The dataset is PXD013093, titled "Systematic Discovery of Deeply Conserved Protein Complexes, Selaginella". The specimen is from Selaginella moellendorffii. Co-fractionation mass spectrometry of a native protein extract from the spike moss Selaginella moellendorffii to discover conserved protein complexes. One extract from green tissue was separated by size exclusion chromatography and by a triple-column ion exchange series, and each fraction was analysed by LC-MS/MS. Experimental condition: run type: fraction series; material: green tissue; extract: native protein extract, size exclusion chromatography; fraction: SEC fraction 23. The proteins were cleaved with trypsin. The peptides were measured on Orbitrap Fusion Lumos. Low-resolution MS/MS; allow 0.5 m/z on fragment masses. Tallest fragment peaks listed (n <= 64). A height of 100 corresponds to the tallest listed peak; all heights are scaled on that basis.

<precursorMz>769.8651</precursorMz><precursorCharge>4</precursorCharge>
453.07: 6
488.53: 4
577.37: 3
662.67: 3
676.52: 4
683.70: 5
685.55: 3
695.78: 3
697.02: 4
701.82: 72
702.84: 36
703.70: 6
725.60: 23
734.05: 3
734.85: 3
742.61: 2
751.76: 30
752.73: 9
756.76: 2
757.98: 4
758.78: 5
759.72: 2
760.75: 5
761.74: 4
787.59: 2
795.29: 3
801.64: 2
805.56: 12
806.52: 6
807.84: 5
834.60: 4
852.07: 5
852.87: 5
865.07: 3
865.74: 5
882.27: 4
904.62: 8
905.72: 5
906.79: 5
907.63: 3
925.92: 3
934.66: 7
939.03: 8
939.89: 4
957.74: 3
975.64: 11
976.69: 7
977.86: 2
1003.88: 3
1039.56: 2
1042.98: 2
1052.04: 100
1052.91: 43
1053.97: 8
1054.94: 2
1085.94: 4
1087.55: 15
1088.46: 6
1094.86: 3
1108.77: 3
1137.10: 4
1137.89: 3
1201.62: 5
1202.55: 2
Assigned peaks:
701.82: y19^3+
805.56: b8
975.64: b10
904.62: b9
976.69: b10 13C
806.52: b8 13C
905.72: b9 13C
676.52: b7
734.05: y14^2+
577.37: b6
Possible identities:
1. FEDGGAVEVAPEFDFSLEAVHSIAMSGHK - fairly confident, 90%
PTMs: none | Chemical formula: C137H202N34O45S | Calculated mass: 3075.4284 Da | Matched intensity: 23% | Bonds covered: 6 of 28 | Observed mass: 3075.431 Da | Order taken from the database: F1-A6, P11-F15, S16-K29